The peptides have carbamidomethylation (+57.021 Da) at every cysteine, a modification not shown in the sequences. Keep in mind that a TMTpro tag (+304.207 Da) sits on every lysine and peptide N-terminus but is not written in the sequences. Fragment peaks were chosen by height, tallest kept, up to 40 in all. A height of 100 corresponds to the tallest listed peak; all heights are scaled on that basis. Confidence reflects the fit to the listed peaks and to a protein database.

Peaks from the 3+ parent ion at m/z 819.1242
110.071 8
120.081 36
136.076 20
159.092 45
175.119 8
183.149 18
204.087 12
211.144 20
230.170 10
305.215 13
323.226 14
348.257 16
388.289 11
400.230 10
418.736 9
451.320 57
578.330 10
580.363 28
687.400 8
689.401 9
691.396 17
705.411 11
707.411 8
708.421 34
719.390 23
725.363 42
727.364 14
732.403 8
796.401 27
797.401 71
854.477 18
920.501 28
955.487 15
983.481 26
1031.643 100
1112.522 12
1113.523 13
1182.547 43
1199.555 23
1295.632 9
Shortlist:
* CLM(ox)AWESIIPLLQEK	99%
PTMs: oxidation on M3
Elemental formula: C99[13C]14H185N21[15N]4O30S2
Precursor error: -0.2 ppm
Share of listed intensity explained: 42%
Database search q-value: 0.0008
Observed mass: 2454.351 Da
Fragment matches:
y_6: 1031.643
y_1: 451.320
imm. W: 159.092
b_3: 725.363
y_3: 708.421
y_2: 580.363
b_4: 796.401
y_3-NH3: 691.396
whole tag: 305.215
b_2: 578.330
b_4-CH4SO: 732.403

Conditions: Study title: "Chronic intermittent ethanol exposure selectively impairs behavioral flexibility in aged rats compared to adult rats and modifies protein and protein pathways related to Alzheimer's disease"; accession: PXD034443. Sampled organism(s): Rattus norvegicus. Experimental condition: material: hippocampus; time: young adult (8 weeks old at start); tmt mix: ethanol gavage and water gavage rats; fraction: 14. The enzyme used for digestion was trypsin. These spectra were measured on Q Exactive HF.